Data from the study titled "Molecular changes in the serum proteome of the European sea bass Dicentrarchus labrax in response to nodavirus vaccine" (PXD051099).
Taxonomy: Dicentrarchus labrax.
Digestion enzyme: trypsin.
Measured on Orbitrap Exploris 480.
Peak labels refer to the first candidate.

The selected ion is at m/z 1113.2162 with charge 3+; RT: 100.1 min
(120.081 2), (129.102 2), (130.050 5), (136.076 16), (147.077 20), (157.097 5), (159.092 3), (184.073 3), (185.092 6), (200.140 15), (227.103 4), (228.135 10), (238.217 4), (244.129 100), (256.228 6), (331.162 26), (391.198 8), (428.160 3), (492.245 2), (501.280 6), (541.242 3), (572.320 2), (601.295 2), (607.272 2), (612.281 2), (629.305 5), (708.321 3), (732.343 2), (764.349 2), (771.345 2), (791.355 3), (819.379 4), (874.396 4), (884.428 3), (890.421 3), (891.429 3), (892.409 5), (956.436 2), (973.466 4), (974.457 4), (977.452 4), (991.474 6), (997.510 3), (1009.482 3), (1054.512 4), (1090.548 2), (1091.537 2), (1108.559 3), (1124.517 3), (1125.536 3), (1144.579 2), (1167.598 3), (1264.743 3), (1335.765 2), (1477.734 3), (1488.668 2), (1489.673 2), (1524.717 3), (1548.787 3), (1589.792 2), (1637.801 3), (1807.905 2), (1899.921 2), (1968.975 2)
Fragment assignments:
mz,ion
120.081,Imm-F
130.050,y1-NH3
136.076,Imm-Y
147.077,y1
157.097,int SP-CO
185.092,int SP
200.140,a2
227.103,y2-NH3
228.135,b2
244.129,y2
331.162,y3
391.198,b3
492.245,b4
607.272,b5
708.321,b6
791.355,b7-H2O
891.429,y7
892.409,b8-H2O
991.474,b9-H2O
1009.482,b9
1054.512,y8
1090.548,b10-H2O
1091.537,b10-NH3
1108.559,b10
1167.598,y9
1524.717,y12
1637.801,y13
1807.905,y15
First choice: NLYTDTTTVVSTYAGILNDQIYHIFYSPQ
Posterior probability: 99%
Other possibilities: none in contention
PTMs: none
Formula: C153H225N35O49
Mass error: +2.3 ppm
Matched intensity: 72%
Bonds covered: 16 of 28
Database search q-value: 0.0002
Source protein: Apolipoprotein C-II (A0A8C4D9U4)
Protein positions: 84-112
Taxon: Dicentrarchus labrax
Neutral mass: 3336.627 Da
Order not shown by the fragments: N1-L2, T7-V9, S11-A14, G15-I16, N18-Q20, H23-Y26